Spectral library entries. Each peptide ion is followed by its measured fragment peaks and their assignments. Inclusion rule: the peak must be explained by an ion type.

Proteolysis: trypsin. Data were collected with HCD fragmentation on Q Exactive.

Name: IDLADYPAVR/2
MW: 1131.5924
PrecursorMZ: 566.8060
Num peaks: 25
136.075 10 imm. Y
157.110 2 y1-H2O
157.133 14 LA-CO internal
158.092 4 y1-NH3
169.097 7 PA internal
175.119 28 y1
185.128 11 LA internal
201.123 36 a2
229.118 59 b2
257.159 2 y2-NH3
261.123 2 YP internal
268.164 3 PAV internal
274.186 3 y2
300.155 16 DLA internal
342.202 13 b3
345.224 3 y3
415.180 4 DLAD internal
425.250 11 y4-NH3
442.277 38 y4
588.313 6 y5-NH3
605.339 100 y5
720.367 52 y6
791.403 46 y7
904.488 31 y8
1019.515 27 y9
How sure: 99%

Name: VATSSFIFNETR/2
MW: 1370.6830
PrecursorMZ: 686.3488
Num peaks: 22
120.081 29 imm. F
143.117 48 a2
161.091 10 TS-CO internal
171.076 16 TS-H2O internal
171.112 66 b2
173.092 12 AT internal
175.119 25 y1
189.087 10 TS internal
254.150 11 b3-H2O
272.162 15 b3
276.166 39 y2
341.180 13 b4-H2O
502.224 7 y4-NH3
519.250 23 y4
666.319 100 y5
762.372 8 y6-NH3
779.400 62 y6
926.467 57 y7
1013.500 59 y8
1100.535 51 y9
1201.587 42 y10
1272.600 14 y11
How sure: 99%

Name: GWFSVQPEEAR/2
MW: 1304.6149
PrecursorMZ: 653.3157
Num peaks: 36
120.081 41 imm. F
158.092 2 y1-NH3
159.091 11 imm. W
159.113 2 SV-CO internal
175.119 11 y1
187.107 5 SV internal
207.113 5 FS-CO internal
209.091 3 PE-H2O internal
216.113 47 a2
217.096 3 FS-H2O internal
226.097 2 b2-H2O
227.102 4 PE internal
228.134 6 VQ internal
235.107 12 FS internal
244.108 100 b2
246.156 22 y2
315.166 3 SVQ internal
357.186 2 y3-H2O
375.199 11 y3
391.175 8 b3
427.183 2 PEEA internal
460.195 15 b4-H2O
478.208 6 b4
504.241 3 y4
559.267 4 b5-H2O
584.265 8 y5-NH3
601.293 100 y5
711.340 15 y6-H2O
712.325 21 y6-NH3
729.350 40 y6
828.420 28 y7
897.434 2 y8-H2O
898.420 3 y8-NH3
915.451 67 y8
1045.492 4 y9-NH3
1062.518 40 y9
How sure: 99%

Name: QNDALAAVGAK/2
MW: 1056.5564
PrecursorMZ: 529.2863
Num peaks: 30
129.066 8 GA internal
129.102 74 y1-H2O
130.086 51 y1-NH3
147.113 97 y1
157.134 9 AL-CO internal
185.130 9 AL internal
201.123 8 y2-NH3
218.150 23 y2
225.098 16 b2-H2O
226.082 47 b2-NH3
256.166 11 ALA internal
275.171 78 y3
299.172 8 AAVG internal
340.123 15 b3-H2O
341.109 96 b3-NH3
374.238 42 y4
411.164 11 b4-H2O
412.144 41 b4-NH3
445.276 36 y5
516.313 100 y6
520.280 43 prec-H2O²⁺
524.251 10 b5-H2O
525.232 9 b5-NH3
595.284 14 b6-H2O
629.397 57 y7
666.320 26 b7-H2O
700.429 27 y8
815.466 25 y9
822.415 9 b9-H2O
929.505 8 y10
How sure: 99%

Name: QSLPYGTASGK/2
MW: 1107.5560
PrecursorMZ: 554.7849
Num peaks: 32
129.102 27 y1-H2O
130.087 11 y1-NH3
136.075 18 imm. Y
147.112 19 y1
173.128 43 SL-CO internal
186.123 6 y2-H2O
188.103 10 a2
198.087 42 b2-H2O
199.070 9 b2-NH3
201.123 10 SL internal
204.135 17 y2
211.143 7 LP internal
216.097 27 b2
233.128 20 PY-CO internal
261.122 9 PY internal
291.166 19 y3
311.171 32 b3-H2O
318.144 5 PYG internal
329.181 19 b3
362.202 13 y4
390.696 38 y8²⁺
419.192 6 PYGT internal
463.246 9 y5
490.228 6 PYGTA internal
502.261 6 y6-H2O
520.272 43 y6
545.779 17 prec-H2O²⁺
577.260 5 PYGTAS internal
683.333 32 y7
762.375 9 y8-H2O
780.387 100 y8
893.466 13 y9
How sure: 99%